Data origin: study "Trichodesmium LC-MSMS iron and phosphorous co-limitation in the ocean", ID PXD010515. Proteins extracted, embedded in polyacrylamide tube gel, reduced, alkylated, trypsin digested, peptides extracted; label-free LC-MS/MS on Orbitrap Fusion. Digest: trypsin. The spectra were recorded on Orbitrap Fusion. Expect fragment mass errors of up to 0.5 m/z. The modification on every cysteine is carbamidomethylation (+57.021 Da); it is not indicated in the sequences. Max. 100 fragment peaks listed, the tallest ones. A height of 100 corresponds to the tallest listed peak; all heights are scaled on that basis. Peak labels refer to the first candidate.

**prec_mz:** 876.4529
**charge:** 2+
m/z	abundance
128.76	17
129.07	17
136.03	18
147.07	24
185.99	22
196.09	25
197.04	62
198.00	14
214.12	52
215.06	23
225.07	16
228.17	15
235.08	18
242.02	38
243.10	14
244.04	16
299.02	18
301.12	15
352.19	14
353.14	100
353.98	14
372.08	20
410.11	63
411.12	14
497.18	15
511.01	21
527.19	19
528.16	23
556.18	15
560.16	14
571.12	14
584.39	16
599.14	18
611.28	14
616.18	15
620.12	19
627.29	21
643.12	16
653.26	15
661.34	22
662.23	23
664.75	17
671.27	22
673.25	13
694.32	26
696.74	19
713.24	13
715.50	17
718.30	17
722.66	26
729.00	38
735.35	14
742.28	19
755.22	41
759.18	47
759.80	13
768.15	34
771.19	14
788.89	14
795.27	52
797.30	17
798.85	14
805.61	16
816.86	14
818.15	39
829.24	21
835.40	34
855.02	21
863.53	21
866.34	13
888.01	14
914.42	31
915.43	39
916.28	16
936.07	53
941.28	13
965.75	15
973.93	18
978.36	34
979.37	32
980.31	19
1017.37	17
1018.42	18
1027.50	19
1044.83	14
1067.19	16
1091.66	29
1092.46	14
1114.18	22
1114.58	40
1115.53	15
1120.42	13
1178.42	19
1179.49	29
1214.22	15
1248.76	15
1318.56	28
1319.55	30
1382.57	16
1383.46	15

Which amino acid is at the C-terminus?
K (lysine).

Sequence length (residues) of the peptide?
The peptide is 15 residues long.

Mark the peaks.
y1 +K 147.07, y6 735.35, y8 +NE 978.36, y9 +I 1091.66, y10 +S 1178.42, y12 +GF 1382.57, b2 +QL 242.02, b6 661.34, b9 +INE 1017.37, y1-H2O 129.07, y6-NH3 718.30, b2-NH3 225.07, b3-H2O 352.19, b3-NH3 353.14, b4-NH3 410.11, b5-H2O 556.18, b6-H2O 643.12, a2 214.12, b3-NH3 M+1 353.98, b4-NH3 M+1 411.12, y9 M+1 1092.46, y12 M+1 1383.46

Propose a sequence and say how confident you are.
QLQGFSINESM[+15.9949]QILK
Chance of being right: 99%

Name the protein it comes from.
Taurine dioxygenase (Tery_3110, Q10ZT1), residues 225 to 239.

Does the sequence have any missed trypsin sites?
No missed cleavages.

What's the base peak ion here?
That peak, m/z 353.14, is b3-NH3: the first 3 residues (QLQ), charge 1+ after loss of ammonia.

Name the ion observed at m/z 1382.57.
For m/z 1382.57, the assignment is y12: the last 12 residues (GFSINESMQILK), charge 1+.